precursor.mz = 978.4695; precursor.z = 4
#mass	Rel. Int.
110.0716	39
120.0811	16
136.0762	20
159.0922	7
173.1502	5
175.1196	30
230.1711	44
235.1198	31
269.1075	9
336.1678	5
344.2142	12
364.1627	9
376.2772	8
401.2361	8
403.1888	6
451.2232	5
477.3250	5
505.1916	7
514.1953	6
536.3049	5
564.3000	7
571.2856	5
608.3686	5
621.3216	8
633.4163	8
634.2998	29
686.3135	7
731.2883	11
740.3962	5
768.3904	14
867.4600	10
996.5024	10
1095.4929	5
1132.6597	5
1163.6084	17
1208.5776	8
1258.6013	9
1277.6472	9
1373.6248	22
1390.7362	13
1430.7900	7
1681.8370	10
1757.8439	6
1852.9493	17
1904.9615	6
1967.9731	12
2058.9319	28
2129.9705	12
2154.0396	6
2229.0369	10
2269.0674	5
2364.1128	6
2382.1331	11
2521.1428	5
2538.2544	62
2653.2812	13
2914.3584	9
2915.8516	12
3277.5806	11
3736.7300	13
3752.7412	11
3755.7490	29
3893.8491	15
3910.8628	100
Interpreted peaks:
- 175.1196: y1
- 634.2998: y5
- 1163.6084: y8
- 1277.6472: y9
- 1390.7362: y10
- 1852.9493: y14
- 1967.9731: y15
- 2154.0396: y17
- 2269.0674: y18
- 2538.2544: y20
- 2653.2812: y21
- 344.2142: b1
- 401.2361: b2
- 564.3000: b3
- 621.3216: b4
- 768.3904: b5
- 867.4600: b6
- 996.5024: b7
- 1258.6013: b9
- 1373.6248: b10
- 1757.8439: b13
- 2058.9319: b16
- 2129.9705: b17
- 2229.0369: b18
- 2521.1428: b20
- 3277.5806: b25
- 3736.7300: b29
- 536.3049: a3
- 740.3962: a5
- 3910.8628: p
- 120.0811: imm. F
- 136.0762: imm. Y
- 230.1711: cleaved tag
Candidate: [TMT6plex]-NGYGFVEFDDLRDADDAVYELNGK[TMT6plex]DLC[Carbamidomethyl]GER (99%)
Share of listed intensity explained: 65%
Cleavages seen: 20 of 29
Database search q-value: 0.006
Source protein: Serine/arginine-rich splicing factor 4 (SRSF4, Q08170)
Position in protein: 35-64
Residues whose order the peaks leave open: F8-D9, L11-R12, A14-D15, Y19-E20, G23-D25, L26-E29

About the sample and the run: Organism: Homo sapiens. Sample details: strain: iPSC line with NKX2-1 GFP and SFTPC tdTomato reporters; material: iPSC-derived alveolar epithelial type 2 cells; genotype: doxycycline-inducible KRAS G12D in AAVS1; extract: whole proteome; tmt mix: doxycycline vs vehicle. For digestion, trypsin was used. Instrument = Q Exactive HF-X. Charge deconvolution was applied to those fragments whose charge was readable.